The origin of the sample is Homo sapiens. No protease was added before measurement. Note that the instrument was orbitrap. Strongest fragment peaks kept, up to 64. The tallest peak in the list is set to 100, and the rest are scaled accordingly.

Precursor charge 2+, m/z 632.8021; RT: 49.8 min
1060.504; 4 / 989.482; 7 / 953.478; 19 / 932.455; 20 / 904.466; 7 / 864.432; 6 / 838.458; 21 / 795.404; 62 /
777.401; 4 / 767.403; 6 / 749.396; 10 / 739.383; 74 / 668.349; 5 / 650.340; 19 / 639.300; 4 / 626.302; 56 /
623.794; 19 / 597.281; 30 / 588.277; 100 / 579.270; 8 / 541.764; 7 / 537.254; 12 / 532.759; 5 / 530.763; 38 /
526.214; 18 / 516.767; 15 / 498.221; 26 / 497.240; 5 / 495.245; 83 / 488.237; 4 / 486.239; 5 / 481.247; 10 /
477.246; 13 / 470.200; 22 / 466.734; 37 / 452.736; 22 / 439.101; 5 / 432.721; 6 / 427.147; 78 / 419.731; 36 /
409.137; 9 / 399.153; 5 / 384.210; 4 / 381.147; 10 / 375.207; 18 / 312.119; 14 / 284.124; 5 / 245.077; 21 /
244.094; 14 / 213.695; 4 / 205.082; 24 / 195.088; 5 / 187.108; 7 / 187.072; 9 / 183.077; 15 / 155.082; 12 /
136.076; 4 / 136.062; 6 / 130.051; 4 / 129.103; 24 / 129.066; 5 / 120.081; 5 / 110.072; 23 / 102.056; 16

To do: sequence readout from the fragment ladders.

The precursor ion at m/z 632.8021 carries charge 2+, so its neutral mass is 1263.590 Da.

y ladder as read from the C-terminus, with water plus a proton (19.018) as the base:
y? 205.082: +186.064 = a gap that may be W, or A + D, or E + G (this step gives no order)
y? 470.200: +265.118 = a gap that may be H + Q (this step gives no order)
y? 626.302: +156.102 = R
y? 739.383: +113.081 = L/I
y? 838.458: +99.075 = V
y? 953.478: +115.020 = D
Subtract the last y ion from the whole peptide (MH+): 311.12 = a gap (residues unknown)

The b series is read from the N-terminus and starts from a proton (1.007):
b? 183.077: +182.070 = a gap (residues unknown)
b? 312.119: +129.042 = E
b? 427.147: +115.028 = D
b? 526.214: +99.067 = V
b? 639.300: +113.086 = L/I
b? 795.404: +156.104 = R
b? 932.455: +137.051 = H
b? 989.482: +57.027 = G
What remains between the final b ion and the whole peptide (MH+, less water)? 257.10 = a gap that may be A + W, or E + Q (this step gives no order)

Given the precursor mass, the b ion at 989.482 and the y ion at 205.082 break bonds that are 71.04 apart: A

So far the sequence reads <gap 182.070>EDVLRHGA<gap 186.064>, with masses in place of the unread parts. L is written for L/I.

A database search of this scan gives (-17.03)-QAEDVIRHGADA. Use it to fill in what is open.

182.070 Da is (-17.03)-QA, whose residues add up to 182.069.
186.064 Da is DA, whose residues add up to 186.064.
The whole peptide comes to 1263.584 Da, against 1263.590 measured.

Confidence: 0.99
Peak identities:
* 102.056 = imm E
* 110.072 = imm H
* 129.066 = internal GA
* 155.082 = a2
* 183.077 = b2
* 187.072 = y2-H2O
* 195.088 = internal HG
* 205.082 = y2
* 244.094 = internal GAD
* 245.077 = internal ED
* 284.124 = a3
* 312.119 = b3
* 399.153 = a4
* 409.137 = b4-H2O
* 419.731 = y8++
* 427.147 = b4
* 466.734 = b8++
* 470.200 = y5
* 477.246 = y9++
* 486.239 = b9-H2O++
* 495.245 = b9++
* 498.221 = a5
* 526.214 = b5
* 530.763 = b10++
* 532.759 = y10-H2O++
* 541.764 = y10++
* 579.270 = b11-H2O++
* 588.277 = b11++
* 623.794 = precursor-H2O++
* 626.302 = y6
* 639.300 = b6
* 739.383 = y7
* 767.403 = a7
* 795.404 = b7
* 838.458 = y8
* 904.466 = a8
* 932.455 = b8
* 953.478 = y9
* 989.482 = b9